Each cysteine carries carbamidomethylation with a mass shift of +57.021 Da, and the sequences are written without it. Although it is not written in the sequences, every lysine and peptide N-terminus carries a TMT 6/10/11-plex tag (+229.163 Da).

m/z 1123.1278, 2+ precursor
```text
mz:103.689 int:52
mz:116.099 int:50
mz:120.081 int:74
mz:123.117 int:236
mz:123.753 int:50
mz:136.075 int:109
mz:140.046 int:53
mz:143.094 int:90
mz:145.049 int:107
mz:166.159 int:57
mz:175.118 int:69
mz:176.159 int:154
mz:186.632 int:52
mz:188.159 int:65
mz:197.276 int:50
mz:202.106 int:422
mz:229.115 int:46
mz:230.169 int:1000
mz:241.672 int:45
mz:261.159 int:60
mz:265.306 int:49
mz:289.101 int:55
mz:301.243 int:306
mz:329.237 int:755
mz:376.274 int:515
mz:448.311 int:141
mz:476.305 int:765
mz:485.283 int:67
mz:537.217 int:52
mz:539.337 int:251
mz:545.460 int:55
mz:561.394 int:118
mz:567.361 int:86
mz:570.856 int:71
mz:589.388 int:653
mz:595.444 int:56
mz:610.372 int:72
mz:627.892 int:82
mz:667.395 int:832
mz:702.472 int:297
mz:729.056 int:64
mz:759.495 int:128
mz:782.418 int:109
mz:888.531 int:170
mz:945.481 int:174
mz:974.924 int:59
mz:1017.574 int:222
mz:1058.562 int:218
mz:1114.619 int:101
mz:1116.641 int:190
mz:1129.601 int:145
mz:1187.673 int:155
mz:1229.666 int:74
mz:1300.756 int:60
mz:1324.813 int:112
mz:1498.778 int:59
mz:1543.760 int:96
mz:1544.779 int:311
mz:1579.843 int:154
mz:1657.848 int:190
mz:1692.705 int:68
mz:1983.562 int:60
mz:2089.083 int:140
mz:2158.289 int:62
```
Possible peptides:
* VFLLGEEVALYDGAYK (0.99)
Modified residues: only the fixed ones
Molecular formula: C101[13C]8H167N19[15N]2O29
Monoisotopic mass: 2244.2448 Da
Precursor mass error: -1.7 ppm
Protein match: Pyruvate dehydrogenase E1 component subunit beta (NEMVEDRAFT_v1g236978, A7S6S9)
Residues: 57-72
Organism: Nematostella vectensis
Precursor neutral mass: 2244.241 Da
Fragment annotation:
```text
mz:103.689 int:52 ?
mz:116.099 int:50 ?
mz:120.081 int:74 imm F
mz:123.117 int:236 ?
mz:123.753 int:50 ?
mz:136.075 int:109 imm Y
mz:140.046 int:53 ?
mz:143.094 int:90 ?
mz:145.049 int:107 ?
mz:166.159 int:57 ?
mz:175.118 int:69 ?
mz:176.159 int:154 ?
mz:186.632 int:52 ?
mz:188.159 int:65 ?
mz:197.276 int:50 ?
mz:202.106 int:422 ?
mz:229.115 int:46 int. EV
mz:230.169 int:1000 intact tag
mz:241.672 int:45 ?
mz:261.159 int:60 int. FL
mz:265.306 int:49 ?
mz:289.101 int:55 ?
mz:301.243 int:306 a1
mz:329.237 int:755 b1
mz:376.274 int:515 y1
mz:448.311 int:141 a2
mz:476.305 int:765 b2
mz:485.283 int:67 ?
mz:537.217 int:52 ?
mz:539.337 int:251 y2
mz:545.460 int:55 ?
mz:561.394 int:118 a3
mz:567.361 int:86 ?
mz:570.856 int:71 ?
mz:589.388 int:653 b3
mz:595.444 int:56 ?
mz:610.372 int:72 y3
mz:627.892 int:82 ?
mz:667.395 int:832 y4
mz:702.472 int:297 b4
mz:729.056 int:64 ?
mz:759.495 int:128 b5
mz:782.418 int:109 y5
mz:888.531 int:170 b6
mz:945.481 int:174 y6
mz:974.924 int:59 ?
mz:1017.574 int:222 b7
mz:1058.562 int:218 y7
mz:1114.619 int:101 parent-NH3 2+
mz:1116.641 int:190 b8
mz:1129.601 int:145 y8
mz:1187.673 int:155 b9
mz:1229.666 int:74 ?
mz:1300.756 int:60 b10
mz:1324.813 int:112 ?
mz:1498.778 int:59 ?
mz:1543.760 int:96 y12
mz:1544.779 int:311 ?
mz:1579.843 int:154 ?
mz:1657.848 int:190 ?
mz:1692.705 int:68 ?
mz:1983.562 int:60 ?
mz:2089.083 int:140 ?
mz:2158.289 int:62 ?
```

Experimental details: The sample is from Nematostella vectensis. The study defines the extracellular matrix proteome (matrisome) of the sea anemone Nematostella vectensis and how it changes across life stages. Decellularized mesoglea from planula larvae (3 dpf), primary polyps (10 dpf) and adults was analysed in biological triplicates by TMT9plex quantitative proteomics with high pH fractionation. Conditions of this sample: material: decellularized mesoglea (extracellular matrix). Proteins were proteolysed with trypsin. The measurements were made on Q Exactive.